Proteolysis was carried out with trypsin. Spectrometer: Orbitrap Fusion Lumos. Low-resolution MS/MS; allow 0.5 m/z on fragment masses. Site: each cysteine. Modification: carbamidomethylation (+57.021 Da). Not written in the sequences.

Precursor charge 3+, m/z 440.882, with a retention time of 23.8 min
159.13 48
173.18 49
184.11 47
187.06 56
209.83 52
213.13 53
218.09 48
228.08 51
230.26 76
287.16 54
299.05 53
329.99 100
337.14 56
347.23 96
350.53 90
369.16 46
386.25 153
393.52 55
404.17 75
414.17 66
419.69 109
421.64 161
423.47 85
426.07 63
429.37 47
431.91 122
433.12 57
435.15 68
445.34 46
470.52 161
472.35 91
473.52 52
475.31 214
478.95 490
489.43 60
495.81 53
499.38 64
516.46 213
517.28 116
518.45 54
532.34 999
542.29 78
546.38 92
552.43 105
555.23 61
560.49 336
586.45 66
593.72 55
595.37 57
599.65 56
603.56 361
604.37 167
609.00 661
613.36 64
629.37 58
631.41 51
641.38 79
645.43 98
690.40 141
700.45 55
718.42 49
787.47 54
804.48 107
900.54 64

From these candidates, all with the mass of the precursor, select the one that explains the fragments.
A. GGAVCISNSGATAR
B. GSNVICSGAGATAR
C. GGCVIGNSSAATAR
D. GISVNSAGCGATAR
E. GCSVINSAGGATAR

E - GCSVINSAGGATAR. How many b and y ions match? 7 for A, 9 for B, 4 for C, 6 for D and 13 for E.

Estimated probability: 99%
Peak assignments:
| m/z | ion |
|---|---|
| 532.34 | y_6 |
| 478.95 | b_11-H2O++ |
| 603.56 | y_7 |
| 475.31 | y_5 |
| 604.37 | y_7 isotope |
| 386.25 | b_8-H2O++ or b_4-H2O |
| 690.40 | y_8 |
| 804.48 | y_9 |
| 552.43 | y_12++ |
| 347.23 | y_3 |
| 404.17 | b_4 |
| 613.36 | b_6-H2O |
| 900.54 | y_10-NH3 |
| 287.16 | b_3-H2O |
| 631.41 | b_6 |
| 718.42 | b_7 |
| 218.09 | b_2 |